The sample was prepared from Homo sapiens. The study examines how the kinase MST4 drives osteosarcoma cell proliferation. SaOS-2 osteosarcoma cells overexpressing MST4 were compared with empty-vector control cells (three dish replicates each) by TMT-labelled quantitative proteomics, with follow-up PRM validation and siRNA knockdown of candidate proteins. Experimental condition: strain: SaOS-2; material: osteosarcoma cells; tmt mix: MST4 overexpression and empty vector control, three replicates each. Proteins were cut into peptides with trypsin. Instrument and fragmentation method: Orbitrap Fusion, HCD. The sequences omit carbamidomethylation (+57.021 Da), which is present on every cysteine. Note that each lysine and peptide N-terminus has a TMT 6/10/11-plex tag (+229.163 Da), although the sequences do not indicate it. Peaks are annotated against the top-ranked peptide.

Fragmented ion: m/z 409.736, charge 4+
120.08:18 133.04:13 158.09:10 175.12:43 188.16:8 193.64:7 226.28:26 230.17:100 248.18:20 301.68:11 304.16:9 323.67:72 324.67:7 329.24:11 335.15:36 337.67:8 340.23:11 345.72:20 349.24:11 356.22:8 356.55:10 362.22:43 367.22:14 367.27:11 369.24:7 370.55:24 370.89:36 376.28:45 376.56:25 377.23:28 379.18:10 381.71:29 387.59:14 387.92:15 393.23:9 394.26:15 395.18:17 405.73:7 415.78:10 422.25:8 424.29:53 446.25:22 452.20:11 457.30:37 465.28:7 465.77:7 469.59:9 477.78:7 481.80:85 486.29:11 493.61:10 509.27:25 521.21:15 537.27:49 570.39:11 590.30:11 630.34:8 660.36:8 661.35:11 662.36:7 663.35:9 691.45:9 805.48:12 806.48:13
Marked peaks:
mz,ion
376.28,y(1) +K
367.27,y(2)++ +K
424.29,y(3)++ +N
481.80,y(4)++ +N[Deamidated]
367.22,y(5)+++ +H
630.34,y(6)++ +C
377.23,b(1) +F
537.27,b(2) +C
337.67,b(3)++ +H
395.18,b(4)++ +N[Deamidated]
452.20,b(5)++ +N
415.78,y(3)-NH3++
349.24,a(1)
509.27,a(2)
120.08,imm. F
133.04,imm. C(cam)
230.17,cleaved tag
Candidate sequences:
1) FCHN[Deamidated]NKK - 98%
Chemical formula: C64[13C]12H121N16[15N]3O18S
Calculated mass: 1634.9171 Da
Matched intensity: 40%
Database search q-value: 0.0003
From protein: Eukaryotic translation initiation factor 5 (EIF5, P55010)
Residues: 303-309
Species: Homo sapiens
Measured neutral mass: 1634.915 Da